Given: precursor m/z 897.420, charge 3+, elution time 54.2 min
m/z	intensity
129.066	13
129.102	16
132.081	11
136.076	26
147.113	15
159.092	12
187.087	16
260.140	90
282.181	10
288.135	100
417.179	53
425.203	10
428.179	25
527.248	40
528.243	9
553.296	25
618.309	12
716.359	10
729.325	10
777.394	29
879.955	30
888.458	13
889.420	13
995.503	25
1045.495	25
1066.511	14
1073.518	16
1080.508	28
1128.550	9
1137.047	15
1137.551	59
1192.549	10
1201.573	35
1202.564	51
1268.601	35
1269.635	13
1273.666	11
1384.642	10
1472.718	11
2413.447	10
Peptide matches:
- TWELANNMQEAQSIDEIYKYDK selected as M+1	good
Mods: none
Intensity explained: 56%
Backbone bonds with an ion: 9 of 21
Source protein: COP9 signalosome complex subunit 5 (COPS5, Q92905)
Position in protein: 12-33
Explained peaks:
b2: 288.135
a2: 260.140
y19^2 M+1: 1137.551
b3: 417.179
y20^2: 1201.573
y18^2: 1080.508
immonium Y: 136.076
y4: 553.296
y1-H2O: 129.102
y8: 1073.518
y1: 147.113
y19^2: 1137.047
immonium W: 159.092
y12: 1472.718
y20-H2O^2: 1192.549
y3: 425.203
y5: 716.359
y19-NH3^2: 1128.550

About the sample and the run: Source species: Homo sapiens. The protease used was trypsin. Fragmentation mode: HCD.